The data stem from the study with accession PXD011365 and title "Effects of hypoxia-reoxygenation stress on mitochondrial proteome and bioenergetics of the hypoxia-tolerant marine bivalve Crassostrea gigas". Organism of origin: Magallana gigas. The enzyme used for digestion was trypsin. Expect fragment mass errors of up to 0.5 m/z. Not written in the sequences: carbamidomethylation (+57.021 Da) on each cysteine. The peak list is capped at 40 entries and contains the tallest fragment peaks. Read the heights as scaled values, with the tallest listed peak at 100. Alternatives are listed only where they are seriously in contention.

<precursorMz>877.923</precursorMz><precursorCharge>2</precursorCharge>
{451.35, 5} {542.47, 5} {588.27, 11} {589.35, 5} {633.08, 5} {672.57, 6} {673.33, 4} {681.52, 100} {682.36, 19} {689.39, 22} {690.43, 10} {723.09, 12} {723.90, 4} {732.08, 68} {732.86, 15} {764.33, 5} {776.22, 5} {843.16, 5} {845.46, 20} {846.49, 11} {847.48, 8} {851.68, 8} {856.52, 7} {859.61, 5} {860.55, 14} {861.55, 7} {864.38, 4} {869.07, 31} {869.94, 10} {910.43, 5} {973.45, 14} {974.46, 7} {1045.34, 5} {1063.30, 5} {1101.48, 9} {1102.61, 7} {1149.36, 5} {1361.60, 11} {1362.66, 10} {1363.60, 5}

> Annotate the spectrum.
y(3) +YLR at 451.35; y(4) +H at 588.27; y(5) +T at 689.39; y(7) +GV at 845.46; y(8) +Q at 973.45; y(9) +Q at 1101.48; y(11) +PY at 1361.60; y(11)²⁺ at 681.52; y(12)²⁺ +T at 732.08; b(7) at 910.43; b(6)-H2O at 764.33; b(10)-H2O at 1149.36; prec-H2O²⁺ at 869.07; y(4) iso1 at 589.35; y(5) iso1 at 690.43; y(7) iso1 at 846.49; y(8) iso1 at 974.46; y(9) iso1 at 1102.61; y(11) iso1 at 1362.66

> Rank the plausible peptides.
  YETPYQQGVTHYLR [90%]